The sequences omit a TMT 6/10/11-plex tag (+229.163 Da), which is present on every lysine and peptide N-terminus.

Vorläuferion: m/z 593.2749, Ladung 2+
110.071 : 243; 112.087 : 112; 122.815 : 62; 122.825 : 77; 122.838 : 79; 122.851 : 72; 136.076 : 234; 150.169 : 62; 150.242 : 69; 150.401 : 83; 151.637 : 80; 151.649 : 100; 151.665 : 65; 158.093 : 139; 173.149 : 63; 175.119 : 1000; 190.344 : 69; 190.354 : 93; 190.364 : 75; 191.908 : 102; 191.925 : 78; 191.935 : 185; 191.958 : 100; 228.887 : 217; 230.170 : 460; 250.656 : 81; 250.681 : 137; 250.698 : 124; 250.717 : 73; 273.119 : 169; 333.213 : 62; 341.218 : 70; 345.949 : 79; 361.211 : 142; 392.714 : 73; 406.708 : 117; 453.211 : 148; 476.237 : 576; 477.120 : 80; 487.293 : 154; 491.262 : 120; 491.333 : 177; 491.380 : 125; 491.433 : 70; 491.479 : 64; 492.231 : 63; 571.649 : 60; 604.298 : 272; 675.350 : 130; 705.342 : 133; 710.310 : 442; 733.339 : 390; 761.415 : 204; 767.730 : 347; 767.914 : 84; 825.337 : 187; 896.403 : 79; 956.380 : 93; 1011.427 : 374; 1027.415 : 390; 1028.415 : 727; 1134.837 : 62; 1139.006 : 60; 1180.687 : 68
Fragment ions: 175.119: y1 +R, 453.211: y3 +YD, 710.310: y5 +QE, 825.337: y6 +D, 361.211: b1 +M, 476.237: b2 +D, 604.298: b3 +Q, 733.339: b4 +E, 896.403: b5 +Y, 1011.427: b6 +D, 158.093: y1-NH3, 273.119: y2-NH3, 333.213: a1, 705.342: a4, 112.087: immonium R-NH3, 136.076: immonium Y, 230.170: whole tag
Putative peptide: MDQEYDR
Confidence: very high, 99%
PTMs: only the fixed ones | Calculated monoisotopic mass: 1184.5335 Da | Precursor mass error: +1.5 ppm | Intensity explained: 46% | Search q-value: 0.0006 | Protein: Universal stress protein (BWR10_10580, A0A0D6U631) | Neutral mass: 1184.535 Da

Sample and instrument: Taxon: Lacticaseibacillus rhamnosus. Enzyme: trypsin. Fragmentation = HCD.